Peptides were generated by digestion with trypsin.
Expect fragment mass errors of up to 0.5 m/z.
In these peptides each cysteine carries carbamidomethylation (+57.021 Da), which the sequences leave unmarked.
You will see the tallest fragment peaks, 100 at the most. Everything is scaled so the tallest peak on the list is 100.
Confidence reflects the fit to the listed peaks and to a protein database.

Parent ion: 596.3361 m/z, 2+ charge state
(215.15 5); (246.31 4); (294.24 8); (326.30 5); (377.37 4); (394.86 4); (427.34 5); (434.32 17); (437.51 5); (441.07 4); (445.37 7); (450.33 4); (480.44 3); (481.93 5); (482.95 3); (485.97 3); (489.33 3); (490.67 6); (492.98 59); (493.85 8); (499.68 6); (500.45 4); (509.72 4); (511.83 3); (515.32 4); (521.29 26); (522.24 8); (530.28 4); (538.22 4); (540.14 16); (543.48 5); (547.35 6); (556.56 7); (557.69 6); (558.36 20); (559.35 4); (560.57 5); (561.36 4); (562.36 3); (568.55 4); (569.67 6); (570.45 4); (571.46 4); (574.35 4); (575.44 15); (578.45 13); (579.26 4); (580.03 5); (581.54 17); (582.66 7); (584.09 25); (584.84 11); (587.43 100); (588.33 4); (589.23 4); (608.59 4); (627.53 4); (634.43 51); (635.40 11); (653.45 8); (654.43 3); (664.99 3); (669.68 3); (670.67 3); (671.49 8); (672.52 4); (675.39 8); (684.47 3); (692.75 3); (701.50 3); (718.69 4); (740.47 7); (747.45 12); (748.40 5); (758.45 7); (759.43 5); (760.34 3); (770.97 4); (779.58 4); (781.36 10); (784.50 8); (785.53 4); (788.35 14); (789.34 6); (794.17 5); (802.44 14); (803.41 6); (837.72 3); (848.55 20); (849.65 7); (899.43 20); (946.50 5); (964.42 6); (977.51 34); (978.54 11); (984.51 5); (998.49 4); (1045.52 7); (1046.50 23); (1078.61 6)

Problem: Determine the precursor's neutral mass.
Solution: With 1.00728 as the proton mass, (m/z − 1.00728) × 2 = 1190.658 Da.

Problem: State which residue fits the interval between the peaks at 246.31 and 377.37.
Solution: The residue matching the gap of 131.06 is methionine (M), residue mass 131.04.

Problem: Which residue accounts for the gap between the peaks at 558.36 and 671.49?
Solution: Measured gap 113.13 versus residue mass 113.08: a match to leucine or isoleucine (L/I).

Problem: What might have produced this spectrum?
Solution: ITETLLSGMVK (prob. 99%)

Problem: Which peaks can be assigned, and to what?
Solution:
246.31	y2
377.37	y3
434.32	y4
521.29	y5
634.43	y6
747.45	y7
848.55	y8
977.51	y9
1078.61	y10
540.14	y10++
215.15	b2
558.36	b5
671.49	b6
758.45	b7
946.50	b9
1045.52	b10
326.30	b3-H2O
427.34	b4-H2O
653.45	b6-H2O
740.47	b7-H2O
587.43	parent-H2O++
522.24	y5 isotope
559.35	b5 isotope
635.40	y6 isotope
654.43	b6-H2O isotope
672.52	b6 isotope
748.40	y7 isotope
849.65	y8 isotope
978.54	y9 isotope

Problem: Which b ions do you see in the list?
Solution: b2, b5, b6, b7, b9 and b10.

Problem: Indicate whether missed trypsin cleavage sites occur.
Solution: Zero.